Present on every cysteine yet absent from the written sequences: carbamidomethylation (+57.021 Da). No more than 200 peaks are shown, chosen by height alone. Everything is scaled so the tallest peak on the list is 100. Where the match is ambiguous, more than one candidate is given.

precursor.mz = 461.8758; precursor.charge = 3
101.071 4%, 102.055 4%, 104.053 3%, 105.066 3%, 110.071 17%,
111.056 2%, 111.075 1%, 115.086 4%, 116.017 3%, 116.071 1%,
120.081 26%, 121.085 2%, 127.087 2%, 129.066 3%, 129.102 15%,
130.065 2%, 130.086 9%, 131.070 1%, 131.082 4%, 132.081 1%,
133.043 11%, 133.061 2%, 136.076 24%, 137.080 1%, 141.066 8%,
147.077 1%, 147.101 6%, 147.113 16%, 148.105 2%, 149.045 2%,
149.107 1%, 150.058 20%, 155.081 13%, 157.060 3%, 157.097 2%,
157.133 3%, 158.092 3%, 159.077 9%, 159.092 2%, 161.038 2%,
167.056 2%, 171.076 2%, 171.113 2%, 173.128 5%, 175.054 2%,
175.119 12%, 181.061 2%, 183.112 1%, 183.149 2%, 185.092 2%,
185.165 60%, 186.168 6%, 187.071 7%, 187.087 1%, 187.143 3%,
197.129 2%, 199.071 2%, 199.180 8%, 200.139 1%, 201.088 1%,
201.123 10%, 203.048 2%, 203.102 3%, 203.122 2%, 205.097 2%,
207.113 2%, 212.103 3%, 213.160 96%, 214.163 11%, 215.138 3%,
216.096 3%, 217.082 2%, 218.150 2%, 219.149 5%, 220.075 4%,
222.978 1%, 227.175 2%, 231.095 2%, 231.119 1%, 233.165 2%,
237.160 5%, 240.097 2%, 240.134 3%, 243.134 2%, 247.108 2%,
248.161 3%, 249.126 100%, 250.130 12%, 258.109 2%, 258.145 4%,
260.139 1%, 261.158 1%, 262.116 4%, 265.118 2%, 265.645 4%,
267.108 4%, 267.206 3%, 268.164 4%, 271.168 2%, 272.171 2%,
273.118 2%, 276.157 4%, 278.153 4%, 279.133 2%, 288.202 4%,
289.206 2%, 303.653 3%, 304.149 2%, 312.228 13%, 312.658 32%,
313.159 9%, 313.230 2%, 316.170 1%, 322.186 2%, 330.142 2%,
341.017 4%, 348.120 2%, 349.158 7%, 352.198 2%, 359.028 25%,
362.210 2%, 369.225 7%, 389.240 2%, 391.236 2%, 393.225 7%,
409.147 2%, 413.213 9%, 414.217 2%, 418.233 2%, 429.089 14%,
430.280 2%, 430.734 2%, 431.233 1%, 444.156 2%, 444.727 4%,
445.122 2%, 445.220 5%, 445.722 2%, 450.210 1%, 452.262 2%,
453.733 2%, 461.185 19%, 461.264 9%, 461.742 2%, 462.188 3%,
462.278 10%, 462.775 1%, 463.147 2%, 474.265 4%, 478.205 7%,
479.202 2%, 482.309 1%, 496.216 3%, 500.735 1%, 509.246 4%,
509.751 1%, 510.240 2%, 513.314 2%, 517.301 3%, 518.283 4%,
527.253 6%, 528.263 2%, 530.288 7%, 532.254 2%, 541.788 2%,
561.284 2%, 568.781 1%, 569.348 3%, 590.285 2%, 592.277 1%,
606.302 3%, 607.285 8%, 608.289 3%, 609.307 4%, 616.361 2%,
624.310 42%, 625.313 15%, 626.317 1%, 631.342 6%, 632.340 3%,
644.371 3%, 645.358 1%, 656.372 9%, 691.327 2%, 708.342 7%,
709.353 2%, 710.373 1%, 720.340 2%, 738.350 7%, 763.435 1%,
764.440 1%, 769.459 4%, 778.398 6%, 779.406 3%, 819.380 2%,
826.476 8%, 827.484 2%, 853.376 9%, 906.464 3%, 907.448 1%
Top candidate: CSTEQFTHAFR
ID confidence: fairly high
Monoisotopic mass: 1382.6037 Da
Error: +1.3 ppm
Bond coverage: 8 of 10
Protein's organism: Homo sapiens
Neutral mass: 1382.606 Da
Peak annotations: immonium Q 101.071, immonium E 102.055, immonium H 110.071, immonium H 13C 111.075, immonium F 120.081, immonium F 13C 121.085, a1 133.043, y1-NH3 158.092, y1 175.119, a2 220.075, y4^2+ 265.645, y5^2+ 316.170, y2 322.186, y3 393.225, y7-H2O^2+ 444.727, y7-NH3^2+ 445.220, y7-NH3^2+ 13C 445.722, y7^2+ 453.733, y8-H2O^2+ 509.246, y8-H2O^2+ 13C 509.751, y4 530.288, y9^2+ 568.781, y5 631.342, y5 13C 632.340, y6 778.398, y6 13C 779.406, y7 906.464

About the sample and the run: Taxon: Homo sapiens. The sample: strain: HEK293T; material: cell lysate; extract: anti-FLAG immunoprecipitate, 3×FLAG peptide eluate; time: 48 h after transfection. The protease here was trypsin. The spectra come from Q Exactive HF, and fragmentation was by HCD.